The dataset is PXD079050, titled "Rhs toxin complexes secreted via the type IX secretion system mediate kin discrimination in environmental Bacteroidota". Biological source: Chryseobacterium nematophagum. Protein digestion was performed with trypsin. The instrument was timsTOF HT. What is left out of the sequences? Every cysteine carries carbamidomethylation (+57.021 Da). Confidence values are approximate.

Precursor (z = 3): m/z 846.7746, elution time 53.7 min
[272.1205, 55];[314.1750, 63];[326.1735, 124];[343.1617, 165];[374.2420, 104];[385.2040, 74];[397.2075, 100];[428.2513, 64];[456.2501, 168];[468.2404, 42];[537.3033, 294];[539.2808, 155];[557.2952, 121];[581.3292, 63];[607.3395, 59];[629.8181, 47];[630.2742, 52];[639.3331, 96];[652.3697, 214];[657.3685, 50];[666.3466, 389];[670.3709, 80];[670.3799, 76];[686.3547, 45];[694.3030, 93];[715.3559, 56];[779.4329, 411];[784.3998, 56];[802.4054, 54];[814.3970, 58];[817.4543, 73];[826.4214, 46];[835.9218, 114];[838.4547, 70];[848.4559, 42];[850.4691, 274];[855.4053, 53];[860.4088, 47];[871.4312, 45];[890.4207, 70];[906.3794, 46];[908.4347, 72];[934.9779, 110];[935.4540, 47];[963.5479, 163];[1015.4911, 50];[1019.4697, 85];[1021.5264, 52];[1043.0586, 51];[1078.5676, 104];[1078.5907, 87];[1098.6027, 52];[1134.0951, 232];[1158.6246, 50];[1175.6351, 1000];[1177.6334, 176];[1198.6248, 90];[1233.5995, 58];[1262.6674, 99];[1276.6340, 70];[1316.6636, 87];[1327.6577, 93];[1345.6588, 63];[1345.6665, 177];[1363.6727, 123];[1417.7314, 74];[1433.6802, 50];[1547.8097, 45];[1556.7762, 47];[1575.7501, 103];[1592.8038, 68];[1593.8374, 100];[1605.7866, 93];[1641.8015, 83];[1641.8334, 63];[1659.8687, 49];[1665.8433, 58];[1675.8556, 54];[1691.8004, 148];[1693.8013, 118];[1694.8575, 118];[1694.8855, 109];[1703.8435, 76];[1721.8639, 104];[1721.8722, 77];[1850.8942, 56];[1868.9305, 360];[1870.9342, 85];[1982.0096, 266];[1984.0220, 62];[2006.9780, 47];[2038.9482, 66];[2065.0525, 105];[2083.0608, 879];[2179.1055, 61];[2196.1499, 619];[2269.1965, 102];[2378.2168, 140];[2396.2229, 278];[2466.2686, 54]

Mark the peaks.
374.2420: y3 | 537.3033: y4 | 666.3466: y5 | 779.4329: y6 | 850.4691: y7 | 963.5479: y8 | 1078.5676: y9 | 1175.6351: y10 | 1262.6674: y11 | 1592.8038: y14 | 1721.8639: y15 | 1868.9305: y16 | 934.9779: y16++ | 1982.0096: y17 | 2083.0608: y18 | 2196.1499: y19 | 1134.0951: y20++ | 2396.2229: y21 | 1198.6248: y21++ | 272.1205: b3 | 343.1617: b4 | 456.2501: b5 | 557.2952: b6 | 670.3799: b7 | 817.4543: b8 | 1276.6340: b12 | 1363.6727: b13 | 1575.7501: b15 | 1703.8435: y15-H2O | 1850.8942: y16-H2O | 2065.0525: y18-H2O | 2179.1055: y19-NH3 | 2378.2168: y21-H2O | 539.2808: b6-H2O | 652.3697: b7-H2O | 629.8181: b12-H2O++ | 1345.6665: b13-H2O | 835.9218: b16-H2O++ | 871.4312: b17-H2O++ | 1984.0220: b19-H2O | 428.2513: a5 | 326.1735: internal PDL | 397.2075: internal PDLA | 639.3331: internal PDLAIE

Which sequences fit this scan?
AAEALTLFEKN[Deamidated]SSPDLAIEYLNK (good)

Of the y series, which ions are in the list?
y3, y4, y5, y6, y7, y8, y9, y10, y11, y14, y15, y16, y17, y18, y19, y20 and y21.

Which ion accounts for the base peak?
m/z 1175.6351 is labelled y10, which refers to the last 10 residues (PDLAIEYLNK), charge 1+.

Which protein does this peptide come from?
Tetratricopeptide repeat protein (D1631_17585, A0A3M7TKP4), residues 135 to 157; number of other genes with the same peptide: 1.

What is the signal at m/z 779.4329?
Assignment for m/z 779.4329: y6, i.e. the last 6 residues (IEYLNK), charge 1+.